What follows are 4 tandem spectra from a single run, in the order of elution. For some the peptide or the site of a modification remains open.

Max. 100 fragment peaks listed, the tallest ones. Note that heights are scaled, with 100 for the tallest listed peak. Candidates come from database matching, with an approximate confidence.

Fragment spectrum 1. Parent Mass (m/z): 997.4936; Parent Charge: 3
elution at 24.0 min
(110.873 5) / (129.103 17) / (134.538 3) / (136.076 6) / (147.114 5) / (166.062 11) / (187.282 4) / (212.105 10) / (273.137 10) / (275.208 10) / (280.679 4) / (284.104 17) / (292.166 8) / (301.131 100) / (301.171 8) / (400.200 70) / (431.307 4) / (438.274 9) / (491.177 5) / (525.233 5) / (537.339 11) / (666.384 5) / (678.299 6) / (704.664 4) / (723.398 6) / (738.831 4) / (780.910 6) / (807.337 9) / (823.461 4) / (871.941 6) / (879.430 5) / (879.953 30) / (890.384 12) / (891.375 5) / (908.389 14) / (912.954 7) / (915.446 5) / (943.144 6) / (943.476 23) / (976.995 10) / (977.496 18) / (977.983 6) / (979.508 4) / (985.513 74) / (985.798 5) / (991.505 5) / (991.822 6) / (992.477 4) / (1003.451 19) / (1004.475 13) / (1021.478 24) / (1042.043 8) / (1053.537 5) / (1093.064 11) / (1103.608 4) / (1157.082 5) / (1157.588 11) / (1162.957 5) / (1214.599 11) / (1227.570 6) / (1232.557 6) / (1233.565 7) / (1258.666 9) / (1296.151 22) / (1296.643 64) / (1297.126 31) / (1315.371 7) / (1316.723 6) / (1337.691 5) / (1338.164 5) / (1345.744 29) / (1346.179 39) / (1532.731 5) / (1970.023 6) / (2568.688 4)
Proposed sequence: YHVYDETIPNPTDENVH[+15.9949]KGVEVYKK (confidence 0.70)
Identified fragments: y_1-H2O 129.103; immonium Y 136.076; y_1 147.114; internal-PN 212.105; a_2 273.137; y_2 275.208; internal-YK 292.166; b_2 301.131; b_3 400.200; y_3 438.274; internal-PNPTD 525.233; y_4 537.339; y_5 666.384; b_5 678.299; y_12^2 723.398; y_13^2 780.910; b_6 807.337; y_15^2 879.953; b_7-H2O 890.384; b_7 908.389; y_24^3 943.144; y_17-NH3^2 976.995; y_17-NH3^2 isotope 977.496; y_17^2 985.513; parent-H2O^3 991.505; parent-NH3^3 991.822; b_8-H2O 1003.451; b_8 1021.478; y_18^2 1042.043; y_9 1103.608; y_20^2 1157.082; y_20^2 isotope 1157.588; y_21^2 1214.599; b_21^2 1227.570; b_10 1232.557; b_10 isotope 1233.565; y_22^2 1296.151; y_22^2 isotope 1296.643; y_11 1316.723; y_17 1970.023

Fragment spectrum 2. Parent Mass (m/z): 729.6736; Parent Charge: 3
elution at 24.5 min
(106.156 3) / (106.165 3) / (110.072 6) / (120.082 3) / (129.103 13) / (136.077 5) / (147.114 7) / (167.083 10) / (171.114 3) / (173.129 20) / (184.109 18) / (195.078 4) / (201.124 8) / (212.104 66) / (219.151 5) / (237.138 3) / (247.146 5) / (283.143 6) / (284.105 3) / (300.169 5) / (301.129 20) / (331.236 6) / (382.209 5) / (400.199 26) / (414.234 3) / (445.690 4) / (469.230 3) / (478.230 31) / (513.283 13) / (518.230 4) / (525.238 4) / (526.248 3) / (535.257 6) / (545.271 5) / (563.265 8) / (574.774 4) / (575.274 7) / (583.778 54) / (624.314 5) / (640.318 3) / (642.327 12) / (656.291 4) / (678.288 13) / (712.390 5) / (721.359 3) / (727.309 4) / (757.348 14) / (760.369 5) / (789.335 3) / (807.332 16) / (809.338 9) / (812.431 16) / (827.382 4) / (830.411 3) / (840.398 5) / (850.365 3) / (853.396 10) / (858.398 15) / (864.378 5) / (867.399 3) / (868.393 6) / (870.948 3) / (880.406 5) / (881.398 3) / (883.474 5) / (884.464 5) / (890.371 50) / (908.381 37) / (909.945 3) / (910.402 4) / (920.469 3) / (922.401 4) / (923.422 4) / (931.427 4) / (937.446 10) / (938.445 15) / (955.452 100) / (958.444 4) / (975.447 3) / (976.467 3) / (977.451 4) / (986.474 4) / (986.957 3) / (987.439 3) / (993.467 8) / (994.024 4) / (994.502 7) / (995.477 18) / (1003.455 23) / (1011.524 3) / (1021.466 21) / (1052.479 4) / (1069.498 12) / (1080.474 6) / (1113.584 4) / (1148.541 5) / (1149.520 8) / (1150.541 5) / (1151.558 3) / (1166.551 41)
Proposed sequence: YHVYDETIPNPTDENVH[+15.9949]K (confidence 0.85)
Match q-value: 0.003
Order not fixed by the main ion series: Y1-H2, N15-V16
Identified fragments: immonium H 110.072; y_1-H2O 129.103; immonium Y 136.077; y_1 147.114; internal-PN-CO 184.109; internal-PN 212.104; y_2-NH3 283.143; y_2 300.169; b_2 301.129; y_3-NH3 382.209; b_3 400.199; b_7-H2O^2 445.690; y_8-H2O^2 469.230; y_8^2 478.230; y_4 513.283; y_9-H2O^2 526.248; y_9^2 535.257; b_4 563.265; y_10-H2O^2 574.774; y_10-NH3^2 575.274; y_10^2 583.778; y_5-H2O 624.314; y_11^2 640.318; y_5 642.327; internal-PTDENV 656.291; b_5 678.288; y_6 757.348; b_6-H2O 789.335; b_6 807.332; y_7-H2O 840.398; y_7 858.398; b_7-H2O 890.371; b_7 908.381; y_8-H2O 937.446; y_8 955.452; a_8 993.467; b_8-H2O 1003.455; b_8 1021.466; y_9-NH3 1052.479; y_9 1069.498; y_10-H2O 1148.541; y_10-NH3 1149.520; y_10 1166.551

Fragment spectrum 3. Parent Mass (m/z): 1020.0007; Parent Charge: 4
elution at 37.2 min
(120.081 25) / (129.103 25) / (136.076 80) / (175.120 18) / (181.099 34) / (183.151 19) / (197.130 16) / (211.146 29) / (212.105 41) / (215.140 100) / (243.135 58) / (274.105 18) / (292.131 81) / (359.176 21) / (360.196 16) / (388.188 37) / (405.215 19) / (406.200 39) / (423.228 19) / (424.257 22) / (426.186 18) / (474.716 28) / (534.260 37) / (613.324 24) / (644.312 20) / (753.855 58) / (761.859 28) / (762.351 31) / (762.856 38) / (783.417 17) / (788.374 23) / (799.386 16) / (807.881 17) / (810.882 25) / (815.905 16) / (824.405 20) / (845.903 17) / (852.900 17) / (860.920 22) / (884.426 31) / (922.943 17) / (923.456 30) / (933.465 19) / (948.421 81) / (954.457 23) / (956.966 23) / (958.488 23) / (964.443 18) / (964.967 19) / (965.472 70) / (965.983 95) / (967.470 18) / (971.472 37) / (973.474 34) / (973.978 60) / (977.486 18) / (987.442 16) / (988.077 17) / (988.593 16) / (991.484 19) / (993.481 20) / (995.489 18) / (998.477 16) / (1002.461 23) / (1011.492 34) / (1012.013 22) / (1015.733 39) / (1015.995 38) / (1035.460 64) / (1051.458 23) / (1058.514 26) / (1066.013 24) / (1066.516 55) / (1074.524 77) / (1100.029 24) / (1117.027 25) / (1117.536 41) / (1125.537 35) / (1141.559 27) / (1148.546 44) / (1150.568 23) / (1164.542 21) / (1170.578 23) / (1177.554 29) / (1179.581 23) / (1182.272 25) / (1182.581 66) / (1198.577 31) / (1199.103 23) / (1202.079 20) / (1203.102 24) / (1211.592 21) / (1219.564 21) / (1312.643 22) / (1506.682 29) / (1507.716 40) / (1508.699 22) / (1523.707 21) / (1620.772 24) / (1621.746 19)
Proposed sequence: EIYQPWH[+15.9949]TFKDNVGISTDPIVNPNFISPHNFM[+15.9949]MR (confidence 0.10) / EIYQPW[+15.9949]HTFKDNVGISTDPIVNPNFISPHNFM[+15.9949]MR (confidence 0.10) / EIYQPWH[+15.9949]TFKDNVGISTDPIVNPNFISPHNFMM[+15.9949]R (confidence 0.05) / EIYQPW[+15.9949]HTFKDNVGISTDPIVNPNFISPHNFMM[+15.9949]R (confidence 0.05)
Identified fragments (first sequence): immonium F 120.081; immonium Y 136.076; y_1 175.120; a_2 215.140; b_2 243.135; internal-PNF 359.176; b_3-H2O 388.188; internal-IYQ 405.215; b_3 406.200; internal-PIVN 424.257; y_6^2 426.186; y_7^2 474.716; b_4 534.260; y_12^2 753.855; b_12^2 788.374; b_6-H2O 799.386; y_13^2 810.882; y_7-CH4SO 884.426; b_15^2 922.943; y_7 948.421; y_16-NH3^2 956.966; y_16^2 965.472; parent-NH3^4 1015.733; y_8 1035.460; b_18-NH3^2 1066.013; b_18-NH3^2 isotope 1066.516; b_18^2 1074.524; y_19^2 1117.027; y_19^2 isotope 1117.536; y_9 1148.546; b_20-H2O^2 1170.578; b_20^2 1179.581; y_21^2 1202.079; y_12 1506.682; y_13 1620.772

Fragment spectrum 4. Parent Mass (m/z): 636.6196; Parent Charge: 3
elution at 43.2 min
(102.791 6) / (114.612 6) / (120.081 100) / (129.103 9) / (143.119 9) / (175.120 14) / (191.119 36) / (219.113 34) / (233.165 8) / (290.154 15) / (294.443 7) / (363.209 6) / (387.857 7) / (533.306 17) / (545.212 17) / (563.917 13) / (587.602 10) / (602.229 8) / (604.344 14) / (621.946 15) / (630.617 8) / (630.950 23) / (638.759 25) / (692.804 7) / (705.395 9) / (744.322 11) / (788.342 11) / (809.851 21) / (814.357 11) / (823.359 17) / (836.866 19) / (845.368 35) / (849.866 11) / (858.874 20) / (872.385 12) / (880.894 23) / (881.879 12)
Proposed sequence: FAAMAEIMGENTAGLSTR + a calcium ion in place of two protons (+37.947 Da) (site open) (confidence 0.40)
Identified fragments: immonium F 120.081; y_1 175.120; a_2 191.119; b_2 219.113; b_3 290.154; y_5 533.306; y_16^3 563.917; y_6 604.344; parent-H2O^3 630.617; parent-NH3^3 630.950; y_7 705.395; y_14^2 744.322; y_15^2 809.851; y_16-NH3^2 836.866; y_16^2 845.368; y_17-NH3^2 872.385; y_17^2 880.894

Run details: Sample conditions: material: cells; genotype: wild type; treatment: electron donor: methanol; dose: 20 mM; medium: sulfate basal medium with cobalt and vitamin B12; time: mid-exponential phase. The enzyme used for digestion was trypsin. Spectra from Orbitrap Exploris 480, fragmentation method HCD.